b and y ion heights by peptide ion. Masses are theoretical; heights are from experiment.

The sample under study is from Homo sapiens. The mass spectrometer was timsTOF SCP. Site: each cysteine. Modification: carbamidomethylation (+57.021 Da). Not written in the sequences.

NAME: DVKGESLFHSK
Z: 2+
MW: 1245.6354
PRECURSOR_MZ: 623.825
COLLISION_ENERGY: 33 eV
Product m/z,Abund,Annotation
343.198,65,b3
371.204,69,y3
518.272,53,y4
529.262,100,b5
631.356,99,y5
718.388,45,y6
729.378,48,b7
904.452,84,y8
1032.547,49,y9

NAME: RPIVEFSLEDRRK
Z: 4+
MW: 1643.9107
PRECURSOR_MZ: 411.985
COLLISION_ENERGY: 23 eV
Product m/z,Abund,Annotation
367.245,31,b3
408.738,64,y6++
452.254,63,y7++
466.314,43,b4
525.788,100,y8++
590.309,64,y9++
595.356,35,b5
639.844,22,y10++

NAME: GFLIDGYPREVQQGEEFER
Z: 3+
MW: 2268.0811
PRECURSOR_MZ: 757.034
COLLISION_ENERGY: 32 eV
Product m/z,Abund,Annotation
318.181,53,b3
431.265,51,b4
451.230,65,y3
511.731,87,y8++
546.292,45,b5
703.837,17,y11++
709.315,33,y5
752.363,100,y12++
752.383,52,b13++
766.337,27,y6
766.377,39,b7
833.895,44,y13++
845.415,51,b15++
862.405,58,y14++
919.919,32,y15++
976.461,52,y16++
1033.003,45,y17++
1047.992,47,b18++

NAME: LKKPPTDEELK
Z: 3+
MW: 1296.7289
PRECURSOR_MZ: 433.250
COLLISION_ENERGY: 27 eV
Product m/z,Abund,Annotation
389.239,81,y3
464.735,70,y8++
518.282,77,y4
519.777,100,b9++
528.782,58,y9++
576.319,97,b10++
592.830,98,y10++
633.309,37,y5
665.434,63,b6
734.357,77,y6
831.409,73,y7
928.462,48,y8
1038.547,85,b9

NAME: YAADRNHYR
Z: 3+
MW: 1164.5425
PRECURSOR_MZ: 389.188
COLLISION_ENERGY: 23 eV
Product m/z,Abund,Annotation
338.182,6,y2
373.196,7,y5++
414.691,10,b7++
421.172,7,b4
430.710,7,y6++
466.228,82,y7++
475.241,12,y3
501.747,100,y8++
577.273,2,b5
589.284,11,y4
691.316,4,b6
828.375,7,b7

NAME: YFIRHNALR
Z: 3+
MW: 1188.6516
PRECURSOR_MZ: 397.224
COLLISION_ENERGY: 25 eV
Product m/z,Abund,Annotation
288.203,30,y2
359.240,28,y3
440.267,50,y7++
473.283,31,y4
513.801,100,y8++
610.342,27,y5
902.463,20,b7